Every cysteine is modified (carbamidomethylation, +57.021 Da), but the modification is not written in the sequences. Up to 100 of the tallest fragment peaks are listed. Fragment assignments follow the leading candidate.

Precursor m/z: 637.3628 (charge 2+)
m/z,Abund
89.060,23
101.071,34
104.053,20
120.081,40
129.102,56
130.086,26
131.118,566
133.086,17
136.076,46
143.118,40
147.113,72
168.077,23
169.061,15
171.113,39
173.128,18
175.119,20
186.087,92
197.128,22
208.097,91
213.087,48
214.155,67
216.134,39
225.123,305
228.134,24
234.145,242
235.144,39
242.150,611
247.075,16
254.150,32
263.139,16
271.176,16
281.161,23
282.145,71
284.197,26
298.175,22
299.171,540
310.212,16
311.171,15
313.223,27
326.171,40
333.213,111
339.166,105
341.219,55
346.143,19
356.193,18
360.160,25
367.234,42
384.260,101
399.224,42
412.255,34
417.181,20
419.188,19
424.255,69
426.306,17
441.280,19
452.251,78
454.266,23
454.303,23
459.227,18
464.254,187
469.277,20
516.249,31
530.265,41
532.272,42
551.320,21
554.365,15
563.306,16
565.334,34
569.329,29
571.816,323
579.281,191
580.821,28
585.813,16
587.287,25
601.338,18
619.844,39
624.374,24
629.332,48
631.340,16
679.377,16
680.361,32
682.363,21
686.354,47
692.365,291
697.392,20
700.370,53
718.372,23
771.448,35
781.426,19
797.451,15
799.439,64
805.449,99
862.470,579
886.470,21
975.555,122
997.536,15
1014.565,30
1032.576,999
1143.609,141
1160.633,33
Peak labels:
147.113,y1
234.145,y2
333.213,y3
464.254,y4
579.281,y5
692.365,y6
805.449,y7
862.470,y8
975.555,y9
1032.576,y10
1160.633,y11
580.821,y11 2+
242.150,b2
299.171,b3
412.255,b4
469.277,b5
129.102,y1-H2O
130.086,y1-NH3
216.134,y2-H2O
1014.565,y10-H2O
1143.609,y11-NH3
571.816,y11-H2O 2+
225.123,b2-NH3
281.161,b3-H2O
282.145,b3-NH3
452.251,b5-NH3
565.334,b6-NH3
214.155,a2
271.176,a3
384.260,a4
441.280,a5
143.118,int(GL-CO)
171.113,int(GL)
186.087,int(QG)
228.134,int(GLG)
247.075,int(DM)
284.197,int(LGL)
341.219,int(GLGL)
346.143,int(DMV)
356.193,int(QGLG)
360.160,int(LDM)
399.224,int(GLLD)
459.227,int(LDMV)
101.071,imm. Q
104.053,imm. M
Rank 1: IQGLGLLDMVSK (prob. 99%)
Mods: none | Precursor mass error: -0.1 ppm | Matched intensity: 73% | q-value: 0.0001 | Organism: Synechocystis sp. | Precursor neutral mass: 1272.711 Da | Order not fixed by the main ion series: none

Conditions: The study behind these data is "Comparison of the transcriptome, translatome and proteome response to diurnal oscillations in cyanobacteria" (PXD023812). Species of origin: Synechocystis sp. PCC 6803 substr. GT-I. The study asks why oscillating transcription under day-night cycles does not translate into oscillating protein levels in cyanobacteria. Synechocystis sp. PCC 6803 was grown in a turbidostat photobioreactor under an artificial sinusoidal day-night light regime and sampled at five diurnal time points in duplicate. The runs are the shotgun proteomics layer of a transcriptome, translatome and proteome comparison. Conditions of this sample: strain: PCC 6803 substrain GT-I; material: cells; medium: BG-11; setting: turbidostat photobioreactor, artificial day-night light regime, 7% CO2. The proteins underwent trypsin digestion. MS/MS on Q Exactive HF, fragmentation by HCD.